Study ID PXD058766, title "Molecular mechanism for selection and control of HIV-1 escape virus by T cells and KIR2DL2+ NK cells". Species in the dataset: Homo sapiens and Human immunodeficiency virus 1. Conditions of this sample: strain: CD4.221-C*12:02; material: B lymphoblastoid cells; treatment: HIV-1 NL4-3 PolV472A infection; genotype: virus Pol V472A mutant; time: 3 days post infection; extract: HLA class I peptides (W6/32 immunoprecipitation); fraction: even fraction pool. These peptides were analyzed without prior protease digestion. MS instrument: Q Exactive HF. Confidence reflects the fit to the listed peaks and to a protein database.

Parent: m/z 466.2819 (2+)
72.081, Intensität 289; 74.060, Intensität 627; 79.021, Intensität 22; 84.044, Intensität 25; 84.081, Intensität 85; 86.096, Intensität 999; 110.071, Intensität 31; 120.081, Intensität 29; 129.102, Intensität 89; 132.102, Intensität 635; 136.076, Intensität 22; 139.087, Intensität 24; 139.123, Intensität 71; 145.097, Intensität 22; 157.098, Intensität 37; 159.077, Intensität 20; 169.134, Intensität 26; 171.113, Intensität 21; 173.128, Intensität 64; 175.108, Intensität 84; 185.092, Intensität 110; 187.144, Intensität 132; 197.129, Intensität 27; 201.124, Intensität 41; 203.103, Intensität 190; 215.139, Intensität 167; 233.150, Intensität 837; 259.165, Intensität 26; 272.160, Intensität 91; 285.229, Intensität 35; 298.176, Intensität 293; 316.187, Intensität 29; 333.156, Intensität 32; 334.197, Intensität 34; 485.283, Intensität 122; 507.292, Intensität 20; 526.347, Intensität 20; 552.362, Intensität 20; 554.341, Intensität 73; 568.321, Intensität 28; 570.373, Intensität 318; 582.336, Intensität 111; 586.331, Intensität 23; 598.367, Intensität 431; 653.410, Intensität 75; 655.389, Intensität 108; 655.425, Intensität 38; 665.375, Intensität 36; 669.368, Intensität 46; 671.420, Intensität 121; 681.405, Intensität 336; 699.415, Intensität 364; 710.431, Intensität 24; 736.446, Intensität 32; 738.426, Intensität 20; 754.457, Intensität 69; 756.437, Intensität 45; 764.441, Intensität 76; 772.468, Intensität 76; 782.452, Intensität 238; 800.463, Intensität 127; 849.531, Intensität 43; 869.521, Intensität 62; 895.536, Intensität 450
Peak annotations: 74.060 imm(T), 86.096 imm(L/I), 132.102 y1, 159.077 internal-GT, 171.113 b2, 175.108 internal-TT-CO, 185.092 internal-TT-H2O, 203.103 internal-TT, 215.139 y2-H2O, 233.150 y2, 298.176 internal-TTI-H2O, 316.187 internal-TTI, 485.283 b5, 568.321 b6-H2O, 586.331 b6, 671.420 a7, 681.405 b7-H2O, 699.415 b7, 772.468 a8, 782.452 b8-H2O, 800.463 b8
Call: LGRGTTITL [weak, 60%]; VARGTITTL [very weak, 30%]
Measured neutral mass: 930.549 Da